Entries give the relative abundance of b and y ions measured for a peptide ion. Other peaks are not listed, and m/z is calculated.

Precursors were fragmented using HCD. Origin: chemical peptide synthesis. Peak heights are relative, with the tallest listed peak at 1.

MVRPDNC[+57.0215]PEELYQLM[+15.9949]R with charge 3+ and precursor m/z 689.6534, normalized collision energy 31
175.12:0.83 [y1] / 231.12:0.13 [b2] /
322.15:0.24 [y2] / 357.17:0.51 [b6^2+] /
363.68:0.40 [y5^2+] / 387.22:0.48 [b3] /
420.23:0.05 [y6^2+] / 435.24:0.77 [y3] /
563.30:0.85 [y4] / 597.79:0.43 [y9^2+] /
599.30:0.38 [b5] / 614.76:0.07 [b10^2+] /
677.81:0.10 [y10^2+] / 713.34:0.84 [b6] /
726.36:1.00 [y5] / 839.44:0.62 [y6] /
968.49:0.45 [y7] / 970.42:0.05 [b8] /
1097.53:0.15 [y8] / 1194.58:0.28 [y9]

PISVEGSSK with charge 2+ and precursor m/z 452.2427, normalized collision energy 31
147.11:0.06 [y1] / 211.14:0.23 [b2] /
234.14:0.06 [y2] / 298.18:0.09 [b3] /
321.18:0.05 [y3] / 347.17:0.01 [y7^2+] /
378.20:0.15 [y4] / 397.24:0.01 [b4] /
403.72:0.02 [y8^2+] / 507.24:0.10 [y5] /
526.29:0.01 [b5] / 583.31:0.01 [b6] /
606.31:0.10 [y6] / 693.34:1.00 [y7] /
806.43:0.22 [y8]

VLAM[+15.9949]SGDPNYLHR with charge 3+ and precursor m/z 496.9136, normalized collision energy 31
156.59:0.01 [y2^2+] / 175.12:0.44 [y1] /
213.13:0.04 [y3^2+] / 213.16:0.52 [b2] /
284.20:0.15 [b3] / 294.67:0.02 [y4^2+] /
312.18:0.34 [y2] / 400.21:0.91 [y6^2+] /
425.26:0.45 [y3] / 457.73:0.02 [y7^2+] /
518.26:0.01 [b5] / 529.75:0.15 [y9^2+] /
588.33:0.26 [y4] / 603.27:0.14 [y10^2+] /
638.79:0.31 [y11^2+] / 690.31:0.07 [b7] /
695.33:0.04 [y12^2+] / 702.37:0.11 [y5] /
799.42:1.00 [y6] / 914.45:0.02 [y7] /
971.47:0.10 [y8] / 1058.50:0.34 [y9]

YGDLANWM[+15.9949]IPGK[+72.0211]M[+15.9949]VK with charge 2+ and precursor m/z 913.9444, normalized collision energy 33
147.11:0.06 [y1] / 221.09:0.06 [b2] /
246.18:0.04 [y2] / 336.12:0.45 [b3] /
393.22:0.10 [y3] / 449.20:0.04 [b4] /
520.24:0.09 [b5] / 650.35:0.06 [y5] /
747.41:1.00 [y6] / 820.36:0.05 [b7] /
860.49:0.15 [y7] / 1007.53:0.12 [y8] /
1193.61:0.09 [y9] / 1307.65:0.08 [y10] /
1378.69:0.05 [y11]